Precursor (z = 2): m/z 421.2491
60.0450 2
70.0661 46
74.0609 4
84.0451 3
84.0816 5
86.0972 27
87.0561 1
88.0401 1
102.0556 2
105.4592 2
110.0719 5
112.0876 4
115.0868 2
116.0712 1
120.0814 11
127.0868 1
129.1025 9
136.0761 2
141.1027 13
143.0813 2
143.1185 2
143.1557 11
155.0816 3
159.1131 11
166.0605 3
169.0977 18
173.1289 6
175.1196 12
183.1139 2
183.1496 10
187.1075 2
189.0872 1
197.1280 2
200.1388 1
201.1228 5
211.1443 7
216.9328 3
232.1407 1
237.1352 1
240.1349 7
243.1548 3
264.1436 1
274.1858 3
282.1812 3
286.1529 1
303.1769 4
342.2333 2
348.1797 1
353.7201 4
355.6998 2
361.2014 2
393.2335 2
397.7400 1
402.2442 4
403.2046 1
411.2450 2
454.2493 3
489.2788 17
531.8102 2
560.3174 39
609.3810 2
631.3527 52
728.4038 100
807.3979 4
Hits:
- LPAASVAGR, confident
PTMs: none; Calculated monoisotopic mass: 840.4818 Da; Explained intensity: 76%; Bonds covered: 8 of 8; Taxon: Homo sapiens; Order taken from the database: none
Annotated peaks:
60.0450: S immonium
70.0661: P immonium
86.0972: L/I immonium
112.0876: R-NH3 immonium
115.0868: internal-AA-CO
141.1027: internal-PA-CO
143.0813: internal-AA
159.1131: internal-SV-CO
169.0977: internal-PA
175.1196: y1
183.1496: a2
187.1075: internal-SV
211.1443: b2
232.1407: y2
240.1349: internal-PAA
282.1812: b3
286.1529: y3-NH3
303.1769: y3
355.6998: y8-H2O++
402.2442: y4
489.2788: y5
560.3174: y6
631.3527: y7
728.4038: y8

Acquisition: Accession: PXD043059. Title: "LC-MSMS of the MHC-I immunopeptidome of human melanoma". Organism(s): Homo sapiens. Experimental condition: extract: MHC class I immunoprecipitated peptides. Undigested sample; no protease applied. Measured on orbitrap.